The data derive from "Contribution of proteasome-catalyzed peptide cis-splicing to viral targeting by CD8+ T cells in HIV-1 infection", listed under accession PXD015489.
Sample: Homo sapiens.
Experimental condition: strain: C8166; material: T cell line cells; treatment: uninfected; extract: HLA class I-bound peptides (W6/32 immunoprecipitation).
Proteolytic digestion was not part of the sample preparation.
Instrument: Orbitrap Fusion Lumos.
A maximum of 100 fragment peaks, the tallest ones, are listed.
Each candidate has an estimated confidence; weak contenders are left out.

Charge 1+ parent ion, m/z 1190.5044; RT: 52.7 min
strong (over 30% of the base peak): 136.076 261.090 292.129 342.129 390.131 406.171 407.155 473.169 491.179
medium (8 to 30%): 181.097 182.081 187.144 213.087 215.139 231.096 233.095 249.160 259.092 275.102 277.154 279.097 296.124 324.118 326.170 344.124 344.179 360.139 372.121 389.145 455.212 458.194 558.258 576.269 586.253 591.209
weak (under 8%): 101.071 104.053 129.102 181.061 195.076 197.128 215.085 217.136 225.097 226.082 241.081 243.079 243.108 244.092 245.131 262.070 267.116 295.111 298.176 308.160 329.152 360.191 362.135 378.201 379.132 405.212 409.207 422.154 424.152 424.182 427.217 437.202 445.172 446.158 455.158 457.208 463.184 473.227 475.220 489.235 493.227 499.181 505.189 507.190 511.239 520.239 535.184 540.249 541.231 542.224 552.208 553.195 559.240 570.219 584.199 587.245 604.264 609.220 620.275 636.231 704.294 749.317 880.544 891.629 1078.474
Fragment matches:
y1: 182.08
y2: 296.12
y3: 424.18
y4: 587.25
b2: 261.09
b3: 390.13
b4: 491.18
b5: 604.26
y3-H2O: 406.17
y4-NH3: 570.22
b4-H2O: 473.17
b5-H2O: 586.25
b6-H2O: 749.32
a2: 233.10
a3: 362.14
a4: 463.18
a5: 576.27
ETI-H2O internal: 326.17
EET-H2O internal: 342.13
ETI internal: 344.18
EET internal: 360.14
TIY-H2O internal: 360.19
TIY internal: 378.20
IYQ internal: 405.21
EETI internal: 473.23
Imm-Q: 101.07
Imm-M: 104.05
Imm-Y: 136.08
First choice: MEETIYQNY, probability 99%
Mods: none
Calculated monoisotopic mass: 1189.4961 Da
Error: +0.8 ppm
Cleavages seen: 7 of 8
Protein: DNA replication licensing factor MCM2 (MCM2, P49736)
Protein positions: 365-373
Organism: Homo sapiens